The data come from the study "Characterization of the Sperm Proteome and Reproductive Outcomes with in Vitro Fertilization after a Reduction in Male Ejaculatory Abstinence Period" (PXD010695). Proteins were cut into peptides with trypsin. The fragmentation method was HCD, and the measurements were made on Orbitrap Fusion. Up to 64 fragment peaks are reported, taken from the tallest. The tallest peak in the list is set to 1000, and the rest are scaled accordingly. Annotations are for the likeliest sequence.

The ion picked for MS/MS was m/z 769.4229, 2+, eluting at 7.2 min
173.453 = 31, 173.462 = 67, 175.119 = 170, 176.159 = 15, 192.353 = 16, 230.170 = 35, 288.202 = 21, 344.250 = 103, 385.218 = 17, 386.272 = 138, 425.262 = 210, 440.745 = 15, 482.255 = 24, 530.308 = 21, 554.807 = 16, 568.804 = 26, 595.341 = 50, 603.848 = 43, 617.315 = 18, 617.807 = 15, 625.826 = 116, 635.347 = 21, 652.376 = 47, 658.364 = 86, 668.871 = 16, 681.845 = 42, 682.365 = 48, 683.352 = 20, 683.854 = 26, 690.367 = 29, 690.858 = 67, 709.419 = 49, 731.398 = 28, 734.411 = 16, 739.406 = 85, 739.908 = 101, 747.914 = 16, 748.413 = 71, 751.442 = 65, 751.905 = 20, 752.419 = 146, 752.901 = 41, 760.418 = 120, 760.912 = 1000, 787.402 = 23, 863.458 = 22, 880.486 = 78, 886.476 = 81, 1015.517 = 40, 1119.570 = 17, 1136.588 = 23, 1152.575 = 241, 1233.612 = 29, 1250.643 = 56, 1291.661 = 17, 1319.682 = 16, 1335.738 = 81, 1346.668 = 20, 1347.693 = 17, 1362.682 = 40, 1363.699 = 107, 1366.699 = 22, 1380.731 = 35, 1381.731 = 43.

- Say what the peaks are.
  y1 +R 175.119 | y2 +I 288.202 | y4 +QN 530.308 | y5 +Q 658.364 | y6 +E 787.402 | y7 +V 886.476 | y8 +E 1015.517 | y9 +H 1152.575 | b1 +[TMT6plex]-R 386.272 | b3 +HE 652.376 | b4 +V 751.442 | b5 +E 880.486 | b5^2 440.745 | b7^2 +QQ 568.804 | b8 +N 1250.643 | b8^2 625.826 | b9^2 +I 682.365 | y3-17 385.218 | b3-17 635.347 | b4-17 734.411 | b5-17 863.458 | b7-17 1119.570 | b8-17 1233.612 | b8-17^2 617.315 | parent-18^2 760.418 | parent-17^2 760.912 | whole tag 230.170

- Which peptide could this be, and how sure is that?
  [TMT6plex]-RHEVEQQNIR - confident

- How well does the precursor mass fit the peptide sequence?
  Taking 769.4235 as the calculated m/z, the error equals -0.7 ppm.

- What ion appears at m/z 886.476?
  m/z 886.476 is labelled y7, which refers to the last 7 residues (VEQQNIR), charge 1+.